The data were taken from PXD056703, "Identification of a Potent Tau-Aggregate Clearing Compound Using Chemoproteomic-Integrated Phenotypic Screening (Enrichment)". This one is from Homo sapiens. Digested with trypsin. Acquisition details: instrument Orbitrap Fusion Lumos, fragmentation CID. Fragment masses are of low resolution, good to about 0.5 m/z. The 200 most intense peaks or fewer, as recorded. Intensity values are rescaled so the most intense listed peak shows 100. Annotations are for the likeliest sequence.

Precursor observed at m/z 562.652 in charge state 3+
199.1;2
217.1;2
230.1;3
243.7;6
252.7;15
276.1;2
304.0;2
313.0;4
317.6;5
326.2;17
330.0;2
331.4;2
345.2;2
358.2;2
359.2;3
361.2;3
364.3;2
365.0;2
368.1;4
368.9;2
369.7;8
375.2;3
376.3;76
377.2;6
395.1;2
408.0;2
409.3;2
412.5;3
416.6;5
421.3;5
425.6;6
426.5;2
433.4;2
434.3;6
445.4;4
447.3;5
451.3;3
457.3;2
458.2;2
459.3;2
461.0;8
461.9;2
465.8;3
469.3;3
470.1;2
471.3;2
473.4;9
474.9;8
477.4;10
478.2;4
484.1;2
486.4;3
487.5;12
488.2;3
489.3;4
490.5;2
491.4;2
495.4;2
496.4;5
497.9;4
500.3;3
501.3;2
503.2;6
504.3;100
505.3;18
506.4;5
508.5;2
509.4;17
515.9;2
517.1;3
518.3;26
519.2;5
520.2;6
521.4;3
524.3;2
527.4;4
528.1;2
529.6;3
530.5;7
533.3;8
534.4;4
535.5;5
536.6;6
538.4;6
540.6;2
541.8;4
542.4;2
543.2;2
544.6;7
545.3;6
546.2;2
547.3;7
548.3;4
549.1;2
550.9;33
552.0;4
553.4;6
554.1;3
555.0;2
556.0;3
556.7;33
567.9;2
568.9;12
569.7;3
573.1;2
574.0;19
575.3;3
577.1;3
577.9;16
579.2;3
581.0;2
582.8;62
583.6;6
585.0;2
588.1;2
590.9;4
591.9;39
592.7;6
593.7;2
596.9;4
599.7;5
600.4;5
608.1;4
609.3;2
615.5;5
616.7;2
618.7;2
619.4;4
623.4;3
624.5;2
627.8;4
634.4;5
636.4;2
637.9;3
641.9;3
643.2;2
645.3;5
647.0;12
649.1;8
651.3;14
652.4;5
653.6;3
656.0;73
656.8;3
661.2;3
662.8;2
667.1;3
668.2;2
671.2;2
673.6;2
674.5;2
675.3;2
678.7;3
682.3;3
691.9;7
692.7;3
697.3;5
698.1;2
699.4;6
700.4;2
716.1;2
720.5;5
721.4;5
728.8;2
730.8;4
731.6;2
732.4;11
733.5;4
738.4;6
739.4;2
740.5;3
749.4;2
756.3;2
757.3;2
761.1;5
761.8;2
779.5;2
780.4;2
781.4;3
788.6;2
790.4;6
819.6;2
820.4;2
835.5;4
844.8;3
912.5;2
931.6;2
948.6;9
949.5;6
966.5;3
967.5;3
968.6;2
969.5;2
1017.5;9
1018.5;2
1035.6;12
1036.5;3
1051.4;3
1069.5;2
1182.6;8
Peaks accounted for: 376.3 is y1 | 504.3 is y2 | 252.7 is y2^2 | 651.3 is y3 | 326.2 is y3^2 | 738.4 is y4 | 619.4 is b6 | 732.4 is b7 | 948.6 is b9 | 1035.6 is b10 | 518.3 is b10^2 | 1182.6 is b11 | 591.9 is b11^2 | 656.0 is b12^2 | 1017.5 is b10-18 | 509.4 is b10-18^2 | 582.8 is b11-18^2 | 647.0 is b12-18^2 | 556.7 is prec-18^3 | 505.3 is y2 13C | 652.4 is y3 13C | 733.5 is b7 13C | 739.4 is y4 13C | 949.5 is b9 13C | 1018.5 is b10-18 13C | 1036.5 is b10 13C
Rank 1: GIHPTIISESFQK(tmt) - 99%
PTMs: a TMT 6/10/11-plex tag on K13 | Elemental formula: C74[13C]4H125N18[15N]O22 | Calculated monoisotopic mass: 1684.9351 Da | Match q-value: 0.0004 | Taxon: Homo sapiens | Measured neutral mass: 1684.934 Da